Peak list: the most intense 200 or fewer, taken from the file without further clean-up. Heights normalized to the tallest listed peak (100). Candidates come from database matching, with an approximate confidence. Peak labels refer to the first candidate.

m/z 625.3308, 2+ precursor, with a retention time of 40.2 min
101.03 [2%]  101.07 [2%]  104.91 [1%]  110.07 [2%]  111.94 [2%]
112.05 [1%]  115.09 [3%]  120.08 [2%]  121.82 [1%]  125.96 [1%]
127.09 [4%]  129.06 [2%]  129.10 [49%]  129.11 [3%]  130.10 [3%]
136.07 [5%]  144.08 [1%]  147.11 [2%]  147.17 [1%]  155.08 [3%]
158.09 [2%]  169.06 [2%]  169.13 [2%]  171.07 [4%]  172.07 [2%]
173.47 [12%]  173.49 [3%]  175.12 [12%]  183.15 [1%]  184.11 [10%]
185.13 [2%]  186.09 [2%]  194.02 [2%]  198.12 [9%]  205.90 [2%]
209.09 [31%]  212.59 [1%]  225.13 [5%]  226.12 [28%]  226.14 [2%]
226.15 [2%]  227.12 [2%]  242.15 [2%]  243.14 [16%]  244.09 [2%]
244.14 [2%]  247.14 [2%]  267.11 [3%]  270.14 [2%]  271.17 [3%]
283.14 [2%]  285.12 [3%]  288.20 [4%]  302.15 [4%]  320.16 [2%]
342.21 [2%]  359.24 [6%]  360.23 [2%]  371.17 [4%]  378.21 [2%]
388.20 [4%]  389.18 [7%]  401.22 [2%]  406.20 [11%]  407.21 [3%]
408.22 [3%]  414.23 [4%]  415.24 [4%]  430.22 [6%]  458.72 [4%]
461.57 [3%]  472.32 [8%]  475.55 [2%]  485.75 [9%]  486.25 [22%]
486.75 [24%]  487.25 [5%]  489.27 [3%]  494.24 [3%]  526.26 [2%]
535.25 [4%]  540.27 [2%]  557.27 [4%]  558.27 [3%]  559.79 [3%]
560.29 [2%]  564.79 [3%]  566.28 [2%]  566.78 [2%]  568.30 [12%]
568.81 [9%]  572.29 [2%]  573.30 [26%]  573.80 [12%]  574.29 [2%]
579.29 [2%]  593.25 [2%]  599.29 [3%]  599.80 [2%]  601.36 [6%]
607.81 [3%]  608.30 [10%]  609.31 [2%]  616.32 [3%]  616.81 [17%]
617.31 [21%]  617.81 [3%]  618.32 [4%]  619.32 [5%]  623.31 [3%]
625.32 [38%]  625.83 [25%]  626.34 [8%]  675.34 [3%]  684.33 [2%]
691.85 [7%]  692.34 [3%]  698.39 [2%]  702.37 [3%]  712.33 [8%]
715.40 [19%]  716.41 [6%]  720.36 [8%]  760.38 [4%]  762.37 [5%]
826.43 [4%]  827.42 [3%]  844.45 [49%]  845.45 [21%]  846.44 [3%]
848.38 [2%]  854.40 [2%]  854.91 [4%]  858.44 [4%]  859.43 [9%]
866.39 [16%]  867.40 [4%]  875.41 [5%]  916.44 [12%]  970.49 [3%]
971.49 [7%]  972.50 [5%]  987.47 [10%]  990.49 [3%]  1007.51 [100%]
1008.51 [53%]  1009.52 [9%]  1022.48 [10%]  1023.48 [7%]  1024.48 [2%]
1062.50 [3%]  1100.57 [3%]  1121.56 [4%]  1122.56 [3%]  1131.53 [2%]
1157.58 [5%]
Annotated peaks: 1007.51 y8, 1008.51 y8 isotope, 844.45 y7, 625.32 prec^2+, 226.12 b2-NH3, 625.83 prec^2+ isotope, 845.45 y7 isotope, 617.31 prec-NH3^2+ isotope, 715.40 y6, 616.81 prec-NH3^2+, 243.14 b2, 568.30 y9^2+, 175.12 y1, 406.20 b3, 568.81 y9^2+ isotope, 1009.52 y8 2nd isotope, 472.32 y4, 389.18 b3-NH3, 716.41 y6 isotope, 601.36 y5, 359.24 y3, 136.07 immonium Y, 225.13 b2-H2O, 535.25 b4, 288.20 y2, 826.43 y7-H2O, 388.20 b3-H2O, 407.21 b3 isotope, 559.79 y9-NH3^2+, 616.32 prec-H2O^2+, 846.44 y7 2nd isotope, 990.49 y8-NH3, 271.17 y2-NH3, 129.11 immonium R, 827.42 y7-NH3, 617.81 prec-NH3^2+ 2nd isotope, 158.09 y1-NH3, 342.21 y3-NH3, 560.29 y9-NH3^2+ isotope, 378.21 a3, 227.12 b2-NH3 isotope, 185.13 int. LA
First choice: NKYENELALR
Probability correct: 99%
Alternative assignments: -
Modified residues: none | Monoisotopic mass: 1248.6463 Da | Share of listed intensity explained: 49% | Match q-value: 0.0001 | Precursor neutral mass: 1248.647 Da | Order not shown by the fragments: none
Probably mixed in: GDAGPKGEPGPVGPQGLAGPSGEEGKR, 4+, precursor 626.07. Ions: 244.09 b3, 360.23 y3, 618.32 y5, 675.34 y6, 866.39 b10, 916.44 y9, 987.47 y10, 1157.58 y12

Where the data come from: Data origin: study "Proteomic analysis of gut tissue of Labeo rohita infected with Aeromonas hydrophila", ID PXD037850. The sample derives from Labeo rohita. Sample conditions: material: intestine tissue; treatment: vehicle (PBS injection); time: 48 hours post infection. The digest was prepared with trypsin. Spectra were recorded on Orbitrap Fusion using HCD fragmentation.